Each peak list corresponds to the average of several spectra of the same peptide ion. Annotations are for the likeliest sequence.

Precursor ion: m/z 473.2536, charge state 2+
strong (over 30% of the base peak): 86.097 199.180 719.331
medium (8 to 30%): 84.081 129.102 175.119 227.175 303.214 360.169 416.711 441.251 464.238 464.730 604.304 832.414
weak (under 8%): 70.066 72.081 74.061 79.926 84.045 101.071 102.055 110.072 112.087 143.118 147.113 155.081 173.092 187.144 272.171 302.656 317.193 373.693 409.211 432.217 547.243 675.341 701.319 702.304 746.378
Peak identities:
| m/z | ion |
|---|---|
| 84.045 | E-H2O immonium |
| 84.081 | K-NH3 immonium |
| 86.097 | L/I immonium |
| 102.055 | E immonium |
| 112.087 | R-NH3 immonium |
| 175.119 | y1 |
| 199.180 | a2 |
| 227.175 | b2 |
| 302.656 | y5++ |
| 303.214 | y2 |
| 360.169 | y6++ |
| 416.711 | y7++ |
| 604.304 | y5 |
| 701.319 | y6-H2O |
| 702.304 | y6-NH3 |
| 719.331 | y6 |
| 832.414 | y7 |
Likeliest peptide: ILN(deam)GEDKR [very strong]
Molecular formula: C39H68N12O15; Theoretical neutral mass: 944.4927 Da; Matched intensity: 72%; Cleavages seen: 5 of 7; Protein: Phospho-2-dehydro-3-deoxyheptonate aldolase, Trp-sensitive (aroH, P00887)

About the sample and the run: The sample was sourced from Escherichia coli. For these spectra the fragmentation method was HCD.